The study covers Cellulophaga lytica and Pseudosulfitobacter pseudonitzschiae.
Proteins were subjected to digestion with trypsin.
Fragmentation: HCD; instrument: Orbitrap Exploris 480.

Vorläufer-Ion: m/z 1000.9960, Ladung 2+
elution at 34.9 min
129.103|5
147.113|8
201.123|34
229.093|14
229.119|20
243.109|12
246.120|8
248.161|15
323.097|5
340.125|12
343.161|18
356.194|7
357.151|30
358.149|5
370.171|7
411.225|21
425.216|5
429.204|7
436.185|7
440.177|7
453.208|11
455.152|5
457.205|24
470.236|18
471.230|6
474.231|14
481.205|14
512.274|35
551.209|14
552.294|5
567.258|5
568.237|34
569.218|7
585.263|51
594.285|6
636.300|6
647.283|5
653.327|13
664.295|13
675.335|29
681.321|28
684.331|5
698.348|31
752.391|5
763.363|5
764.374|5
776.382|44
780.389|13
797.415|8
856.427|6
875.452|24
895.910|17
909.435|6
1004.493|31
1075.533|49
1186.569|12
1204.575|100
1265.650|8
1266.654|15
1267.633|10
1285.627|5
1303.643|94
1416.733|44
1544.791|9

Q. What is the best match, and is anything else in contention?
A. {"DINNQLVEAEVTYTYTK": "99%"}

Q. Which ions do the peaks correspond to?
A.
147.113  y1
248.161  y2
411.225  y3
512.274  y4
675.335  y5
776.382  y6
875.452  y7
1004.493  y8
1075.533  y9
1204.575  y10
1303.643  y11
1416.733  y12
1544.791  y13
229.119  b2
343.161  b3
457.205  b4
585.263  b5
698.348  b6
797.415  b7
129.103  y1-H2O
1186.569  y10-H2O
594.285  y10-NH3^2
1285.627  y11-H2O
764.374  y13-NH3^2
440.177  b4-NH3
567.258  b5-H2O
568.237  b5-NH3
681.321  b6-NH3
780.389  b7-NH3
909.435  b8-NH3
201.123  a2
229.093  internal NN
243.109  internal NQ
356.194  internal NQL
357.151  internal NNQ
470.236  internal INNQ

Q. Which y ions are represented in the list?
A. y1, y2, y3, y4, y5, y6, y7, y8, y9, y10, y11, y12 and y13.

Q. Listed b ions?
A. b2, b3, b4, b5, b6 and b7.